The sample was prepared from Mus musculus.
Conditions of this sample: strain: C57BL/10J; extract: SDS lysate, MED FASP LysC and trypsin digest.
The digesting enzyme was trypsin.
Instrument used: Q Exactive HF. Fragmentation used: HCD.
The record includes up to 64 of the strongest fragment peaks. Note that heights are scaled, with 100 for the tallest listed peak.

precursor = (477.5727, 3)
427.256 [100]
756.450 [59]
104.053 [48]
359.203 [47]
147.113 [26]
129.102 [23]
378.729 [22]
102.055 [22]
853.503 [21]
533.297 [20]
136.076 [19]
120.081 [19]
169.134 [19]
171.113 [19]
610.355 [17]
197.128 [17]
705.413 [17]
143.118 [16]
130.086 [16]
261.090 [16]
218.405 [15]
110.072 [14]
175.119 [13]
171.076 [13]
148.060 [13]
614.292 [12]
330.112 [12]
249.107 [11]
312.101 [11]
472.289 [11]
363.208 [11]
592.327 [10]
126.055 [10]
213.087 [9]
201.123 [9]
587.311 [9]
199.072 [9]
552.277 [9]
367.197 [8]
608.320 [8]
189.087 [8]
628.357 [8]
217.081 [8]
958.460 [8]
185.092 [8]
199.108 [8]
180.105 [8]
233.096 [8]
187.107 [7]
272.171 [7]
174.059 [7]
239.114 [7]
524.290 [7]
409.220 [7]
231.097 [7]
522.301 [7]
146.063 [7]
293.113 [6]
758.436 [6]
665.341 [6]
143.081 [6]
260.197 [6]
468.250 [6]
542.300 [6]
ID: ESMETPPGRWLK (confidence 99%)
PTMs: none; Calculated mass: 1429.7024 Da; Intensity explained: 50%; Organism: Mus musculus; Observed mass: 1429.696 Da
Fragment ions: y1 +K = 147.113; y2 +L = 260.197; y6 = 756.450; y6++ = 378.729; y7 +P = 853.503; y7++ = 427.256; y9++ +ET = 542.300; b2 +ES = 217.081; y1-H2O = 129.102; y1-NH3 = 130.086; y9-H2O++ = 533.297; b2-H2O = 199.072; b3-H2O = 330.112; a1 = 102.055; a2 = 189.087; int TP-CO = 171.113; int TP = 199.108; int ET-H2O = 213.087; int ET = 231.097; int ME-CO = 233.096; int ME = 261.090; immonium M = 104.053